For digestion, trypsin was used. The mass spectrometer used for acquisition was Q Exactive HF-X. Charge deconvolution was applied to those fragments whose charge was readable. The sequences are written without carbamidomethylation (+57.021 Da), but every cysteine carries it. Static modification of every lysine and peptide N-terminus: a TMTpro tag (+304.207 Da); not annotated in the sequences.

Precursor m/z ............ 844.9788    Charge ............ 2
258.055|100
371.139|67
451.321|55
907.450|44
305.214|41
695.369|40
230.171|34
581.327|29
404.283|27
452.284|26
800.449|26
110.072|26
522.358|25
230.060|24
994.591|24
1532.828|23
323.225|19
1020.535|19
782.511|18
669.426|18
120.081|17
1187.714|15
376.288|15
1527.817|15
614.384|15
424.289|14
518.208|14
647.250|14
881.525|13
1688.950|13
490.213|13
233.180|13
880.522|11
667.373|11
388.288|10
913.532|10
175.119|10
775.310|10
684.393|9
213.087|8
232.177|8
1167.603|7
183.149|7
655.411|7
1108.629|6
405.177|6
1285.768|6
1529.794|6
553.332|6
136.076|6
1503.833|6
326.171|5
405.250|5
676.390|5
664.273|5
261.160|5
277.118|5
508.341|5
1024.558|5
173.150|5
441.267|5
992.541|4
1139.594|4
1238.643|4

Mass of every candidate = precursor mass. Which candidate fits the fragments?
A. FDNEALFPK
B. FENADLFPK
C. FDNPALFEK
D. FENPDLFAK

Candidate D. Compare the matched b and y ions: 3 for A, 7 for B, 3 for C and 13 for D.

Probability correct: 0.99
Fragment annotation:
120.081: imm(F)
305.214: whole tag
326.171: int. PDL
424.289: a1+
451.321: y1+
452.284: b1+
522.358: y2+
553.332: a2+
581.327: b2+
667.373: a3+
669.426: y3+
695.369: b3+
782.511: y4+
907.450: b5+
992.541: a6+
994.591: y6+
1020.535: b6+
1108.629: y7+
1167.603: b7+
1238.643: b8+
1688.950: p+